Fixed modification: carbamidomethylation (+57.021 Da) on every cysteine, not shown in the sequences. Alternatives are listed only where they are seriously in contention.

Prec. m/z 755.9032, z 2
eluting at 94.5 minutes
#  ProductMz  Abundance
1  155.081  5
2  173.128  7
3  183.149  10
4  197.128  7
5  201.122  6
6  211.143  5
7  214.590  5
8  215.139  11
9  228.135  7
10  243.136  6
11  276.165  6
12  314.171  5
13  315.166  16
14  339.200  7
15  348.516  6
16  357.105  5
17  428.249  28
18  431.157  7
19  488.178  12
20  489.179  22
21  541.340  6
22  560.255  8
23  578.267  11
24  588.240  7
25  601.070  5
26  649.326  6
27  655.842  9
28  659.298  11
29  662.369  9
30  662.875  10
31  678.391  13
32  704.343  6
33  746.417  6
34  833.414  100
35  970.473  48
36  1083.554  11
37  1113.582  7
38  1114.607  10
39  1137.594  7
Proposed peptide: TVNLLHPSPFETR [99%]
Precursor error: -1.4 ppm; Intensity explained: 58%; Cleavages seen: 7 of 12; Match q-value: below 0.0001; Protein match: Peptide maturation (pmbA, O67719); Location: 210-222; Protein's organism: Aquifex aeolicus; Neutral mass: 1509.792 Da
Explained peaks:
- 173.13: a(2)+
- 201.12: b(2)+
- 228.14: internal NL
- 276.17: y(2)+
- 315.17: b(3)+
- 428.25: b(4)+
- 541.34: b(5)+
- 649.33: y(5)+
- 655.84: y(11)++
- 659.30: internal PSPFET
- 678.39: b(6)+
- 833.41: y(7)+
- 970.47: y(8)+
- 1083.55: y(9)+

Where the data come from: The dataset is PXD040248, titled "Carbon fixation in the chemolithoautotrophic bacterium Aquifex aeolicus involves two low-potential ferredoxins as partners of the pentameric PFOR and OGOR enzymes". This sample is of Aquifex aeolicus origin. Recorded for this sample: strain: VF5; material: cells; medium: SME mineral medium with thiosulfate under H2/CO2; time: late exponential phase; extract: total protein extract (5% SDS), S-Trap digestion. The protein sample was treated with trypsin for digestion. Instrument: Q Exactive (fragmentation by HCD).